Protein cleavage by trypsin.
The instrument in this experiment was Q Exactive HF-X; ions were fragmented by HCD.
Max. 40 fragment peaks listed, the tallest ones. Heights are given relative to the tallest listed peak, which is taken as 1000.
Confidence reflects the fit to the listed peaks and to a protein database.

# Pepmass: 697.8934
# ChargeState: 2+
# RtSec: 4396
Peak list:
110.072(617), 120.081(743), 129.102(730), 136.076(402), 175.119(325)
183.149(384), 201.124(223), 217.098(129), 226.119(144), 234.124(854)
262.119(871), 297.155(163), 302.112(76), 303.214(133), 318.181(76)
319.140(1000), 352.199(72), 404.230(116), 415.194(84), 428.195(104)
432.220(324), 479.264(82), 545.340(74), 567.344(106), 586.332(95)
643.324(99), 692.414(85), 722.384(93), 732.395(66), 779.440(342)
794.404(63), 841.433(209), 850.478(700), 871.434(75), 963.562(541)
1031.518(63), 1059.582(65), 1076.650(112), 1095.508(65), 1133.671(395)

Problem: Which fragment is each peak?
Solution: imm F = 120.081, y1-H2O = 129.102, a2 = 234.124, b2 = 262.119, b3-NH3 = 302.112, y2 = 303.214, internal FGL = 318.181, b3 = 319.140, a4 = 404.230, b4-NH3 = 415.194, b4 = 432.220, y4 = 545.340, y5 = 692.414, y6 = 779.440, y7 = 850.478, y8 = 963.562, y9 = 1076.650, y10 = 1133.671

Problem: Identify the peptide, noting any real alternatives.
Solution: {"NFGLIASFLERK": "very strong"}